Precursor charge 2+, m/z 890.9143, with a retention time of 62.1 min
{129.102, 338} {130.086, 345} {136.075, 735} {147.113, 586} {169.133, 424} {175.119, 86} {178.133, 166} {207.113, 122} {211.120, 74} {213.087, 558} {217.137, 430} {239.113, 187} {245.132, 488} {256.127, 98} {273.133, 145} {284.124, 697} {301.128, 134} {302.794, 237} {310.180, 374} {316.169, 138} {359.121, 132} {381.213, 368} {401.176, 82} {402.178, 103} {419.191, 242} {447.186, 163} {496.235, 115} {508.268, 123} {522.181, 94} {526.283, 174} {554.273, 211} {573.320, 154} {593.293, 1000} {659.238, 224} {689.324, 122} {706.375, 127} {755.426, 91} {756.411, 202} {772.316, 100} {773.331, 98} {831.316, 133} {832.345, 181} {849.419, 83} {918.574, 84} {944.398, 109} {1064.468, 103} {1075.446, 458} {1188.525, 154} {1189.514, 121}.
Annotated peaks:
147.11  y1 +K
310.18  y2 +Y
381.21  y3 +A
496.24  y4 +D
593.29  y5 +P
706.38  y6 +I
245.13  b2 +LM
316.17  b3 +A
554.27  b5 +TH
1075.45  b9
1188.53  b10 +I
129.10  y1-18
130.09  y1-17
217.14  a2
526.28  a5
211.12  internal TH-28
213.09  internal PD
239.11  internal TH
273.13  internal HY-28
284.12  internal PDA
301.13  internal HY
359.12  internal DQD
402.18  internal THY
447.19  internal PDAY
522.18  internal YDQD
136.08  imm. Y
Call: LMATHYDQDIPDAYK, 99%
PTMs: none
Molecular formula: C79H117N19O26S
Calculated monoisotopic mass: 1779.8138 Da
Precursor error: +0.1 ppm
Intensity explained: 71%
Bonds covered: 9 of 14
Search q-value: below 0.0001
From protein: LPS-assembly protein LptD (imp, B4F2H9)
Taxon: Proteus mirabilis
Stretches of unproven order: L1-M2, T4-H5, Y6-D9

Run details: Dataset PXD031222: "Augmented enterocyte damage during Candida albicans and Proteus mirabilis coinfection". Species listed for the study: Candida albicans and Proteus mirabilis HI4320. Sample details: strain: HI4320; medium: KBM cell culture medium; treatment: none (unconditioned medium); time: 5 h. Digested with trypsin. The peptides were measured on Q Exactive HF.